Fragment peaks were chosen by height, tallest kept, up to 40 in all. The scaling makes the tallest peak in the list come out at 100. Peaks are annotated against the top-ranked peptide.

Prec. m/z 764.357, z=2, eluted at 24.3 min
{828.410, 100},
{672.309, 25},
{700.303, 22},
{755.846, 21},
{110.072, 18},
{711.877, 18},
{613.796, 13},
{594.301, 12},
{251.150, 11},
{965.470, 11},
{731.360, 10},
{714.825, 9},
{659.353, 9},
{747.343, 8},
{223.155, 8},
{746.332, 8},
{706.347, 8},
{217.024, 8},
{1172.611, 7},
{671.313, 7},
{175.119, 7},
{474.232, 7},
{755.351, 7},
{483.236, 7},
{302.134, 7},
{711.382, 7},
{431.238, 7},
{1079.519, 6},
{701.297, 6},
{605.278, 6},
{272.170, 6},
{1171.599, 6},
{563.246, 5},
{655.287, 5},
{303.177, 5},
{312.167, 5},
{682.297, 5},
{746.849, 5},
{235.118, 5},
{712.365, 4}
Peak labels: {"y(1)": 175.119, "y(3)": 303.177, "y(4)": 431.238, "y(5)": 594.301, "y(6)": 731.360, "y(7)": 828.410, "y(8)": 965.470, "y(8) 2+": 483.236, "y(9)": 1079.519, "y(10) 2+": 613.796, "y(11) 2+": 671.313, "y(12) 2+": 714.825, "b(3)": 302.134, "b(5)": 563.246, "b(6)": 700.303, "y(10)-NH3 2+": 605.278, "b(6)-H2O": 682.297, "a(6)": 672.309, "precursor-H2O 2+": 755.351, "precursor-NH3 2+": 755.846, "int(HP)": 235.118, "imm. H": 110.072}
Proposed peptide: VSDFNHPHYQAGR [near certain, 99%]
Elemental formula: C67H94N22O20
Matched intensity: 70%
Backbone bonds with an ion: 11 of 12
From protein: Cytosolic non-specific dipeptidase (Cndp2, Q9D1A2)
Protein positions: 386-398
Species: Mus musculus
Precursor neutral mass: 1526.699 Da
Cleavage: one end was not made by the enzyme
Order not shown by the fragments: A11-G12

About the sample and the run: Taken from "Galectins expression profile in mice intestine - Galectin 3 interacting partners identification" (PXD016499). Organism of origin: Mus musculus. Conditions of this sample: strain: C57BL/6; material: jejunum enterocytes. The sample was digested using trypsin. The method of fragmentation was HCD.